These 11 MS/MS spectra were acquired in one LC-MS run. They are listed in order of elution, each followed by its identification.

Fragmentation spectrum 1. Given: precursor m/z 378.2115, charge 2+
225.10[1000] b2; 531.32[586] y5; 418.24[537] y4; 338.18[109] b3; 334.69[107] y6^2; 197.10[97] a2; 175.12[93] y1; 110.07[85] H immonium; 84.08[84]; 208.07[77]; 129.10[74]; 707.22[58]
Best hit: SHITAAR, very high

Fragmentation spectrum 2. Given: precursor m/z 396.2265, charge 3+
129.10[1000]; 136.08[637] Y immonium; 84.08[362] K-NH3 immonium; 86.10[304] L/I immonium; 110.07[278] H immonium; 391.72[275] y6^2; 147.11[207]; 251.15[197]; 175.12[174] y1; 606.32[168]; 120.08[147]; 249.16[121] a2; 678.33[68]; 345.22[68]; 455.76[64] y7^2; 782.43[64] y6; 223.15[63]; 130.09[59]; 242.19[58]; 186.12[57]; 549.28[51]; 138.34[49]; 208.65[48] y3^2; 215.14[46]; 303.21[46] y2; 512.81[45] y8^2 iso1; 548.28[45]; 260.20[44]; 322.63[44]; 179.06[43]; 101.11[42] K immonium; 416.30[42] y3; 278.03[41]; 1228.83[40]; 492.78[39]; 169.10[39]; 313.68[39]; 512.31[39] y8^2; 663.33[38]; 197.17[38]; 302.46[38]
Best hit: YLKHNDLKR, very high

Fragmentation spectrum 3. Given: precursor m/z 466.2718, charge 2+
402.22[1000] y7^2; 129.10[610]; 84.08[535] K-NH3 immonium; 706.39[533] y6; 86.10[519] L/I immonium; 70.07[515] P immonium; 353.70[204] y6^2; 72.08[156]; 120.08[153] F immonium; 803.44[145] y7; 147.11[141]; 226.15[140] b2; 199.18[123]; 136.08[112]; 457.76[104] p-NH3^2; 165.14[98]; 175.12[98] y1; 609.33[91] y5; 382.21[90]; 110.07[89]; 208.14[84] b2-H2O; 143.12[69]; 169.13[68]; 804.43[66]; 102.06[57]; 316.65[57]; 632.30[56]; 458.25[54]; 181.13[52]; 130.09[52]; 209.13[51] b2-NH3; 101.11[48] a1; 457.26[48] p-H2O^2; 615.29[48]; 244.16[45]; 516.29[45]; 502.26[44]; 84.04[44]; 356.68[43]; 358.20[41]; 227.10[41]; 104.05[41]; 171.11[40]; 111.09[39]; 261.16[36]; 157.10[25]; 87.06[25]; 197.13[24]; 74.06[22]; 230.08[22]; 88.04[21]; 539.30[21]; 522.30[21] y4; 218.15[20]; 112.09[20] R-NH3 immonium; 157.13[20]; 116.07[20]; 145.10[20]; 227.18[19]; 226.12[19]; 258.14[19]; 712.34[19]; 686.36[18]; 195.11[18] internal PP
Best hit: KPPSLFSR, very high

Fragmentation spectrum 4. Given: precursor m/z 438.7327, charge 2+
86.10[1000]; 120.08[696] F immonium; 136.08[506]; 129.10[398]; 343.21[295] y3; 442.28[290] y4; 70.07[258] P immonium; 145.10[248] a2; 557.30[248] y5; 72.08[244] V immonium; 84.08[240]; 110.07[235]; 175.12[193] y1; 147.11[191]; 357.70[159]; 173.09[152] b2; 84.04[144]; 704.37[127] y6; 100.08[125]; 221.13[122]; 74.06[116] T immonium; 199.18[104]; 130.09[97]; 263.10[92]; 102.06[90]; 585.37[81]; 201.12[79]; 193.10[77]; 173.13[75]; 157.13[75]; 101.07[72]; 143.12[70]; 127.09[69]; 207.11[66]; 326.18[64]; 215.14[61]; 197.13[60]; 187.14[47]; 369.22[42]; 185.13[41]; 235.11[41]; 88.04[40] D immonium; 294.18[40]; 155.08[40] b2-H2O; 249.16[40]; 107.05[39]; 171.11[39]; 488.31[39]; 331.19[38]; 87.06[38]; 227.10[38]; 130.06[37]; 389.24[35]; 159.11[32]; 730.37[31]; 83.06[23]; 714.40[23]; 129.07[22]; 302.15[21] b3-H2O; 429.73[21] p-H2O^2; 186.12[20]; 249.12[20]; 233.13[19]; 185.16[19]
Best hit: ATFDVPAR, very high

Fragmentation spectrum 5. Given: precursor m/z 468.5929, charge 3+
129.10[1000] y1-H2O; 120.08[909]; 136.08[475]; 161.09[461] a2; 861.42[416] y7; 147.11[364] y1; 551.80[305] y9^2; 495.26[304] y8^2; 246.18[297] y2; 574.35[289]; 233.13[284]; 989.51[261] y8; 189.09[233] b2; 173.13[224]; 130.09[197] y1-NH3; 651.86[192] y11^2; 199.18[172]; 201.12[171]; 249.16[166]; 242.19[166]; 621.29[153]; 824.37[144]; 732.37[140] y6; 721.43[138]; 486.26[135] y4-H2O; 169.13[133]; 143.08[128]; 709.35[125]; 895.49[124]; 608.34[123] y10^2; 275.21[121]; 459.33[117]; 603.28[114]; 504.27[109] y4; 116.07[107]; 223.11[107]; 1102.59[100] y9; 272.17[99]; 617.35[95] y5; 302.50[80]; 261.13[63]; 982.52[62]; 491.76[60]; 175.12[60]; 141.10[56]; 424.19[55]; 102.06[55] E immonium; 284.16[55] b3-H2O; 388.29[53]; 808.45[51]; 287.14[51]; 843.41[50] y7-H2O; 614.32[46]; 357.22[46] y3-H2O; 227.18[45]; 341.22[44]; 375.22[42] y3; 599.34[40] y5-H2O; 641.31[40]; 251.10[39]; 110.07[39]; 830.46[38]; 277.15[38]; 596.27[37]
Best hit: TSILKEDIEEVK, very high
Likely co-fragmented peptide: M[Oxidation]LYSSSFDALKK [z=3] - 261.13 [b2] | 275.21 [y2] | 388.29 [y3] | 424.19 [b3] | 459.33 [y4] | 574.35 [y5] | 808.45 [y7] | 895.49 [y8] | 982.52 [y9]

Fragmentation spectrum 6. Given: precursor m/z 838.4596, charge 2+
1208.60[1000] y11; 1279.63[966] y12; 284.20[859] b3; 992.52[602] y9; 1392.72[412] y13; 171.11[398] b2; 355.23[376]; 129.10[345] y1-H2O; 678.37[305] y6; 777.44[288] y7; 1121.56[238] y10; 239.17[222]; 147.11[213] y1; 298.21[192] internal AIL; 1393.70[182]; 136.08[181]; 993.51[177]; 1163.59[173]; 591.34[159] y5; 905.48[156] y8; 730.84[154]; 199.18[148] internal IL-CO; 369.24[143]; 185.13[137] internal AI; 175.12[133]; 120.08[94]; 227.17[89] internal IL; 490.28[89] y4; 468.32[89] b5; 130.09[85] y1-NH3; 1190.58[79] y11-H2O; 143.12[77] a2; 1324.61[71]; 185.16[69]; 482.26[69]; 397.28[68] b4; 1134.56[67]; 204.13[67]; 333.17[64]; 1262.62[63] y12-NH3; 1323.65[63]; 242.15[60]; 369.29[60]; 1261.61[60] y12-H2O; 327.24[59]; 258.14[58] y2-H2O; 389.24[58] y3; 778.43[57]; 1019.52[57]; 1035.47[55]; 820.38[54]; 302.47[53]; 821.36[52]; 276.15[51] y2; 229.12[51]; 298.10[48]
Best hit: VAILASESQVSTTLEK, very high

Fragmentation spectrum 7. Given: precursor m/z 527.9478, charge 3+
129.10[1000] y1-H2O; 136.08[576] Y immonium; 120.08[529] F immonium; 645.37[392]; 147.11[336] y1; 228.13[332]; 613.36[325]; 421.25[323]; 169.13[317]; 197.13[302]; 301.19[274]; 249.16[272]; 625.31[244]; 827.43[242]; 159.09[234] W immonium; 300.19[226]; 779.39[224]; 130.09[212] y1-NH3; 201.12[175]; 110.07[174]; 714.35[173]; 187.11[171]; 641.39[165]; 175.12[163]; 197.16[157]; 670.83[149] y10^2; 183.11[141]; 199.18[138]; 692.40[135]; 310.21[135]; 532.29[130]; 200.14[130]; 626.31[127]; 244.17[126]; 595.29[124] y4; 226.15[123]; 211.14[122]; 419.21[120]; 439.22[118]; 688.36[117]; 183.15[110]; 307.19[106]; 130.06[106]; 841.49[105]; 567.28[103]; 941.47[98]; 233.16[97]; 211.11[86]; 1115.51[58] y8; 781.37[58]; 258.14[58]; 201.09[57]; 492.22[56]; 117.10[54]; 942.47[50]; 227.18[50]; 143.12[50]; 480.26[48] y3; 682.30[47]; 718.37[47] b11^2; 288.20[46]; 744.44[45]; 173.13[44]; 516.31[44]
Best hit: KIPKEDYLDFWK, high
Likely co-fragmented peptide: LNIFQYEK [z=2] - 228.13 [b2] | 439.22 [y3] | 567.28 [y4] | 714.35 [y5] | 827.43 [y6] | 941.47 [y7]

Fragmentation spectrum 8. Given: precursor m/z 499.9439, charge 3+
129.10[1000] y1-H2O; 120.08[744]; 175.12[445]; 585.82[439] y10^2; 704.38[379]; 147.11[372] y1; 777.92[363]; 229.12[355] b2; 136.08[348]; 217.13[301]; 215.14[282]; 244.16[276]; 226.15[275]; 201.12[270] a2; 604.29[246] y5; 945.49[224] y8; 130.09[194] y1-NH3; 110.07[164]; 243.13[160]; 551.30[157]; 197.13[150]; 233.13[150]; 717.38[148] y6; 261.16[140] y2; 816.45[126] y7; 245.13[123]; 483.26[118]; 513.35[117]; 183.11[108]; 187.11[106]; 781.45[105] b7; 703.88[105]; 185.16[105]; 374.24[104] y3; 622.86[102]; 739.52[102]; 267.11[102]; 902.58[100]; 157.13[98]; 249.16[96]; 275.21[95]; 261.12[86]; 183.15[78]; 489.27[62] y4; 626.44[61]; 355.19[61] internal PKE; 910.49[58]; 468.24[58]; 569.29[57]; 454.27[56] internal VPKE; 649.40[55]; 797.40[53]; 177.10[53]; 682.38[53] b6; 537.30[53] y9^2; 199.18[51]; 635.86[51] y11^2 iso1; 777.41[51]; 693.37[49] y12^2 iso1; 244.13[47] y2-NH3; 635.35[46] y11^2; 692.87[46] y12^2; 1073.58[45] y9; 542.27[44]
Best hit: IDVPKEVIDDLNK, very high

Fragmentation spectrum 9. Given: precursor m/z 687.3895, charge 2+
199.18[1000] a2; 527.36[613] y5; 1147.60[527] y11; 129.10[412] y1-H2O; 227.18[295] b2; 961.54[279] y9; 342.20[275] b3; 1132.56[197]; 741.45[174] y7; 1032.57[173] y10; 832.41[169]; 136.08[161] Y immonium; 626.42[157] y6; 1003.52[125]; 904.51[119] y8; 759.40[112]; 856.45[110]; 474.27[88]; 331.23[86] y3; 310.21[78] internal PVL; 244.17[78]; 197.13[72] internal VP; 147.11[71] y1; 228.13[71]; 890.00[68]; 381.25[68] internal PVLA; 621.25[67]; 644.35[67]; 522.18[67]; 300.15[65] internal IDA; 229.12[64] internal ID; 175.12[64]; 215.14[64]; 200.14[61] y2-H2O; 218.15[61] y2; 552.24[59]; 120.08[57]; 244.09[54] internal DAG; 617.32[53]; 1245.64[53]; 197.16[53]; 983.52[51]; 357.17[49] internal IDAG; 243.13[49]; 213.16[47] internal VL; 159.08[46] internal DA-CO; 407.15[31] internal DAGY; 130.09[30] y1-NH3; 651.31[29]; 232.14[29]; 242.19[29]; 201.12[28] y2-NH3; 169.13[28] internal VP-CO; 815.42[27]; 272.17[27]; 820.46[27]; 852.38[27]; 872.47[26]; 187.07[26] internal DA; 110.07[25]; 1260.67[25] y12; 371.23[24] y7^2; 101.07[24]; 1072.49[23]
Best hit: IIDAGYDVPVLAK, very high
Likely co-fragmented peptide: KIEFGLPDLEGR [z=2] - 175.12 [y1] | 232.14 [y2] | 242.19 [b2] | 474.27 [y4] | 856.45 [y8] | 1003.52 [y9] | 1132.56 [y10] | 1245.64 [y11]

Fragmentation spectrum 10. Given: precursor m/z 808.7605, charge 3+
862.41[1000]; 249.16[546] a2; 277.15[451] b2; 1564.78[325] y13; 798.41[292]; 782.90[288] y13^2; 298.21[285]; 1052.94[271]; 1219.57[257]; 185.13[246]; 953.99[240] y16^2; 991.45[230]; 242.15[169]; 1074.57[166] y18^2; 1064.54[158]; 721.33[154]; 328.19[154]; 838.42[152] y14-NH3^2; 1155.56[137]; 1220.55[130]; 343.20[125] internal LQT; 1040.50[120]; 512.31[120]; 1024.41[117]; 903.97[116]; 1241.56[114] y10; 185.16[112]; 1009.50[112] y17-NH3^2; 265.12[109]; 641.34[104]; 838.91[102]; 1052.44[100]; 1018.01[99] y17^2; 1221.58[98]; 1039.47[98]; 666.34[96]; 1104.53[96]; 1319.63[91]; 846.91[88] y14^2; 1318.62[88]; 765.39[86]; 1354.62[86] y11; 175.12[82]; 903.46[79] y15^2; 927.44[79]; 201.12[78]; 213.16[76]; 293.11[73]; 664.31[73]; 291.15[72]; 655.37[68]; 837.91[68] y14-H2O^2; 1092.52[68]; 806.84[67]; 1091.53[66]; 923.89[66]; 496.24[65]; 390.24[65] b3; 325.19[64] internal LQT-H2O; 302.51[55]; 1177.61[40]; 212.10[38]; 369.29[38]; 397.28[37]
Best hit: LYLQTLQPLLSDKEYQNTEK, high

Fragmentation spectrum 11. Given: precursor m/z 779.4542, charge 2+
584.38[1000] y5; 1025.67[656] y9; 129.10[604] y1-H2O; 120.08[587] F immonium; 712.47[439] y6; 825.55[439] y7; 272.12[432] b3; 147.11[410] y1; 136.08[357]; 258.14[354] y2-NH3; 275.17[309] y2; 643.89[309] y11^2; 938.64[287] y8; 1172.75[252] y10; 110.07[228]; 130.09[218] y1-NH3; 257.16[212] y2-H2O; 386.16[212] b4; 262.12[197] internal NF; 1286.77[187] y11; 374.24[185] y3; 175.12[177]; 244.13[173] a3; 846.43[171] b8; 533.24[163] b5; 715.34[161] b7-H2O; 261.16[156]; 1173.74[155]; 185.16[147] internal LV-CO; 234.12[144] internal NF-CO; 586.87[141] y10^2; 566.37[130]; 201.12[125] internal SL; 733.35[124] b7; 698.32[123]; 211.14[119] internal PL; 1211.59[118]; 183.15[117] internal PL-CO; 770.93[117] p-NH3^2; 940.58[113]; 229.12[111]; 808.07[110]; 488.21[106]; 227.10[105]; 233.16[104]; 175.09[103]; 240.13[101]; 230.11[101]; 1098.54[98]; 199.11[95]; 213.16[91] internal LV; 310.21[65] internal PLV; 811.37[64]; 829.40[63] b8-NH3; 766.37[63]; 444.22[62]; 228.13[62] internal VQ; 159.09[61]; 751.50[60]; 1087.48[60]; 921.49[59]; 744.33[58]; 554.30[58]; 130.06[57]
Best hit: DGVNFSLLKPLVQK, very high

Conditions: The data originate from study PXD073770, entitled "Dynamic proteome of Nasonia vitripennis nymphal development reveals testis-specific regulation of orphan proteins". Origin (species): Nasonia vitripennis. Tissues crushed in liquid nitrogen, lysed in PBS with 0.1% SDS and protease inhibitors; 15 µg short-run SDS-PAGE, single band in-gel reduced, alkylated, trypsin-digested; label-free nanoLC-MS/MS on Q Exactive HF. Protease for the digest: trypsin. Data acquired on Q Exactive HF.